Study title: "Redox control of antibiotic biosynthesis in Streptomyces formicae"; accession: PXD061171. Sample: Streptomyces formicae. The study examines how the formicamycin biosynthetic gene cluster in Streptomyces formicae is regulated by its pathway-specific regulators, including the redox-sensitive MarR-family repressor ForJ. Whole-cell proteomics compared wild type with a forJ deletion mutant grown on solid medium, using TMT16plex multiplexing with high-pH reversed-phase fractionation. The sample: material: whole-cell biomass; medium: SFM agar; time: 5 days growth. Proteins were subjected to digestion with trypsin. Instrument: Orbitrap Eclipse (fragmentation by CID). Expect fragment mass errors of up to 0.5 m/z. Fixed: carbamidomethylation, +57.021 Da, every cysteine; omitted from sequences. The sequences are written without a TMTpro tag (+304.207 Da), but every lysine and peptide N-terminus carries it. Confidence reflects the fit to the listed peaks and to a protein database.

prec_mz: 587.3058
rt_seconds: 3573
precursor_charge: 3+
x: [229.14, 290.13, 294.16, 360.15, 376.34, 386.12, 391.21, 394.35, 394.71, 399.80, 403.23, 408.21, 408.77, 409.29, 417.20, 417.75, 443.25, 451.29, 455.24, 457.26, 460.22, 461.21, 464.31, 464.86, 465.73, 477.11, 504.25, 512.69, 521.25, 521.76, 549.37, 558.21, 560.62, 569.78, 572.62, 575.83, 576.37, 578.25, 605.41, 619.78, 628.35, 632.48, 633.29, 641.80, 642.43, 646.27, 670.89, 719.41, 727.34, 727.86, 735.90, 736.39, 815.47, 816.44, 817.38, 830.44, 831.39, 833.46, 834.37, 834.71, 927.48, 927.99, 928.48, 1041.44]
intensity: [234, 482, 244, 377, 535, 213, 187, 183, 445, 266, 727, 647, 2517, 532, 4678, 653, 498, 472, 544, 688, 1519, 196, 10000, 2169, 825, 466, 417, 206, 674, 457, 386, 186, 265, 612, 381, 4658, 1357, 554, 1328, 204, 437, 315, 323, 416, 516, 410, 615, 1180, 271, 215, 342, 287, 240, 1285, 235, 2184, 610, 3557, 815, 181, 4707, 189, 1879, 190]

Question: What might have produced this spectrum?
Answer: ATQNNPPSWGLDR
Estimated confidence: very strong

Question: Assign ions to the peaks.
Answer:
464.31 → y8^2
927.48 → y8
417.20 → b5^2
833.46 → b5
830.44 → y7
460.22 → y4
605.41 → b3
816.44 → b5-NH3
719.41 → b4
834.37 → b5+i
403.23 → y3
521.25 → y9^2
831.39 → y7+i
578.25 → y10^2
376.34 → b1
443.25 → y4-NH3
290.13 → y2
628.35 → y5-H2O
646.27 → y5
735.90 → b11^2
815.47 → b5-H2O
817.38 → b5-NH3+i
461.21 → y4+i
1041.44 → y9

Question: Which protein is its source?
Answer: Alkaline serine exoprotease A (KY5_5185, A0A291QFG7), residues 125 to 137.

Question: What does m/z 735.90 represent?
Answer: For m/z 735.90, the assignment is b11^2: the first 11 residues (ATQNNPPSWGL), charge 2+.

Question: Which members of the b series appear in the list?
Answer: b1, b3, b4, b5 and b11.